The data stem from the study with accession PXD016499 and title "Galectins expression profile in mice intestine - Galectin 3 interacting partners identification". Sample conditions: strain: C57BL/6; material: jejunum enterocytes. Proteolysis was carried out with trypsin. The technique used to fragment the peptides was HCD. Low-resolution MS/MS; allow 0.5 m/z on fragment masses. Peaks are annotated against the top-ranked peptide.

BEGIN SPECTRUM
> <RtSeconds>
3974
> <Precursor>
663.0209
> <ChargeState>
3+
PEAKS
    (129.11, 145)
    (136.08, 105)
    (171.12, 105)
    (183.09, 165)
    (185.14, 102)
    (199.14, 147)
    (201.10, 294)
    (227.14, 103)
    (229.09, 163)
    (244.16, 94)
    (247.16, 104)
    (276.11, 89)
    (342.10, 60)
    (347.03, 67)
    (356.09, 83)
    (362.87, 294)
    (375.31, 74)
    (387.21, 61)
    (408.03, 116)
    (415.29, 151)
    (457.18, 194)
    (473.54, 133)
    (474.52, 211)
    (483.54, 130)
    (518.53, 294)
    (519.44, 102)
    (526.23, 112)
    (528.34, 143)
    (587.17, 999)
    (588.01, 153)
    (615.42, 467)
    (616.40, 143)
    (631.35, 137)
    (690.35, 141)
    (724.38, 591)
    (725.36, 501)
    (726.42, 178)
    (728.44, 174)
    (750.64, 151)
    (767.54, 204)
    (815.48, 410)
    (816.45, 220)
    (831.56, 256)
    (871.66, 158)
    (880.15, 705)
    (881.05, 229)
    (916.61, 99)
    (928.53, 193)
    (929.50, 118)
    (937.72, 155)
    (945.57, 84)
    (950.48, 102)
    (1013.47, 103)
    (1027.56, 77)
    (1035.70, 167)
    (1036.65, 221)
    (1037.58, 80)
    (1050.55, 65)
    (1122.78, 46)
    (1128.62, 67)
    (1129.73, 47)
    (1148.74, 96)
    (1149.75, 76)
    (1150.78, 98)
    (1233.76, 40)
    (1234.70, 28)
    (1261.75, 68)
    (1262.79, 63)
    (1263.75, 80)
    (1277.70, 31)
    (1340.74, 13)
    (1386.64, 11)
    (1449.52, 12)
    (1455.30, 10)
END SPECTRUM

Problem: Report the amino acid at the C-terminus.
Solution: Lysine, symbol K.

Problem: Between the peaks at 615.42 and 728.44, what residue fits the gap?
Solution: A gap of 113.02 fits leucine or isoleucine (L/I), residue mass 113.08.

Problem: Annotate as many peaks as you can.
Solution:
| m/z | ion |
|---|---|
| 129.11 | y(1)-18 |
| 201.10 | a(2) |
| 227.14 | y(2)-17 |
| 229.09 | b(2) |
| 244.16 | y(2) |
| 457.18 | y(4) |
| 528.34 | y(5) |
| 587.17 | y(16)^3 or b(10)^2 |
| 615.42 | y(6) |
| 616.40 | y(6) isotope |
| 728.44 | y(7) |
| 815.48 | y(8) |
| 816.45 | y(8) isotope |
| 831.56 | y(15)^2 |
| 880.15 | y(16)^2 |
| 928.53 | y(9) |
| 929.50 | y(9) isotope |
| 937.72 | y(17)^2 |
| 1027.56 | y(10) |
| 1128.62 | y(11) |
| 1129.73 | y(11) isotope |

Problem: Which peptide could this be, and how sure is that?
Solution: LDPEEQFTVLSLSAGRPK
Confidence: firm

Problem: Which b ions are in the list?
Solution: b2.

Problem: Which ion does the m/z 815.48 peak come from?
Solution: m/z 815.48 is labelled y(8), which refers to the last 8 residues (SLSAGRPK), charge 1+.

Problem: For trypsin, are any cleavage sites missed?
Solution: No.